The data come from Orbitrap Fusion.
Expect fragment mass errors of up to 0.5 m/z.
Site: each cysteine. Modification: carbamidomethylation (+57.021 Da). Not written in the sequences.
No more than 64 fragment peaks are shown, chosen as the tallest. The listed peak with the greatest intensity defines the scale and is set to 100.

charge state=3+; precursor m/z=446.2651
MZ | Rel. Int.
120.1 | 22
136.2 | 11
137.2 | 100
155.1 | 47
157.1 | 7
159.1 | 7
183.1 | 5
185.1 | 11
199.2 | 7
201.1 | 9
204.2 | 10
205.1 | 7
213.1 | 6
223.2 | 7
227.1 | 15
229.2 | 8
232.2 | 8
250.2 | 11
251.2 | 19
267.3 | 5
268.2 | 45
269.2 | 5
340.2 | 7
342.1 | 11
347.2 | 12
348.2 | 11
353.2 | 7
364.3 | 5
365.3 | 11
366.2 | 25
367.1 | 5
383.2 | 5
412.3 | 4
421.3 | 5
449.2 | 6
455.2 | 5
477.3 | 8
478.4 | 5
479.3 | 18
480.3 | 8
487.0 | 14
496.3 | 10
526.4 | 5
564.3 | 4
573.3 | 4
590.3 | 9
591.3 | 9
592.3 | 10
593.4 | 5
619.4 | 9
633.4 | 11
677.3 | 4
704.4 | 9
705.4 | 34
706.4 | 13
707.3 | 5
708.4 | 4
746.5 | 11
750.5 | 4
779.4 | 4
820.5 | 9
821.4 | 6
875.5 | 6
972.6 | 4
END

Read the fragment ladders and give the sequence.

The neutral mass of the precursor (m/z 446.2651, 3+) is 1335.773 Da.

y-ion ladder, read starting at the C-terminus, from H2O plus a proton (19.018):
y? 155.1: +136.1 = an open gap
y? 268.2: +113.1 = L/I
y? 383.2: +115.0 = D
y? 496.3: +113.1 = L/I
y? 633.4: +137.1 = H
y? 746.5: +113.1 = L/I
y? 875.5: +129.0 = E
y? 972.6: +97.1 = P
Step from the final y ion to the whole peptide (MH+): 364.2 = an open gap

Reading from the N-terminal end, the b series starts at a proton (1.007):
b? 250.2: +249.2 = an open gap
b? 591.3: +341.1 = an open gap
b? 704.4: +113.1 = L/I

Across the two ladders, b 250.2 to the complement of y 972.6: 115.0 = D

These singly charged ions give only part of the sequence: [249.2 Da]DPELHLDL[136.1 Da]. Mass does not tell L from I, so L stands for either.

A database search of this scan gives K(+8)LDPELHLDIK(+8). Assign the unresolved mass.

- K(+8)L: calculated 249.193, observed 249.2
- K(+8): calculated 136.109, observed 136.1
The peptide's calculated mass is 1335.773 Da.

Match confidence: firm, 99%
Fragment annotation: y1-H2O = 137.2 | y1 = 155.1 | b2 = 250.2 | y2-NH3 = 251.2 | y2 = 268.2 | b3-H2O = 347.2 | y3-NH3 = 366.2 | y3-NH3 M+1 = 367.1 | y3 = 383.2 | b7-H2O++ = 412.3 | b7++ = 421.3 | y4-NH3 = 479.3 | y8++ = 487.0 | y4 = 496.3 | b9-H2O++ = 526.4 | b5-H2O = 573.3 | b5 = 591.3 | y5 = 633.4 | b6 = 704.4 | y6 = 746.5 | y7 = 875.5 | y8 = 972.6